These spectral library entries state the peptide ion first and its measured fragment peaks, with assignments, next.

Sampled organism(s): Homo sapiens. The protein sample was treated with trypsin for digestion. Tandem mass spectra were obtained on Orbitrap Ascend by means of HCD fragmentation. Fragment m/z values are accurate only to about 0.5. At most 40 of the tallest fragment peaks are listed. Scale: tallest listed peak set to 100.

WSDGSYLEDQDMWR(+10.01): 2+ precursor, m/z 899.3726
159.03   69
185.04   14 <y1>
187.09   27
215.08   24
243.10   12
257.03   16
273.98   11 <b2>
298.15   17
371.21   16 <y2 or b3-H2O>
372.17   13
389.04   11 <b3>
424.11   12
429.17   12 <b4-NH3>
446.25   10 <b4>
488.22   11
492.20   12
498.17   11
502.23   50 <y3>
508.19   11
516.19   10 <b5-NH3>
608.30   11
617.35   23 <y4>
745.41   51 <y5>
860.41   67 <y6>
971.41   12 <y7-H2O>
989.47   77 <y7>
1010.56   32
1011.56   35
1012.55   12
1102.52   100 <y8>
1133.71   16
1134.67   13
1140.57   17
1239.72   17
1265.66   55 <y9>
1352.61   27 <y10>
1368.63   11
1409.61   39 <y11>
1524.69   53 <y12>
1611.64   42 <y13>
Chance of being right: 99%

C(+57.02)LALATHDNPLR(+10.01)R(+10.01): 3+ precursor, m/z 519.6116
136.13   9
143.11   7
155.07   9
182.98   7
185.12   16 <y1>
200.11   8
201.03   9
228.11   7
229.04   11
235.05   6
246.14   43 <a2>
273.01   6
274.05   6 <b2>
338.16   6
341.12   7
345.17   13 <b3>
396.86   6
405.32   12
409.43   7
462.76   8
482.41   6
484.16   7
510.47   8
514.64   14 <y8++>
539.20   13
541.39   8 <y9-H2O++>
550.32   33 <y9++>
597.65   10
606.91   37 <y10++>
609.40   6
610.55   9
633.40   15 <y11-H2O++>
641.72   14
642.41   100 <y11++>
652.40   15
675.46   11 <y5>
698.98   17 <y12++>
711.61   6
810.62   7
822.47   9
Chance of being right: 99%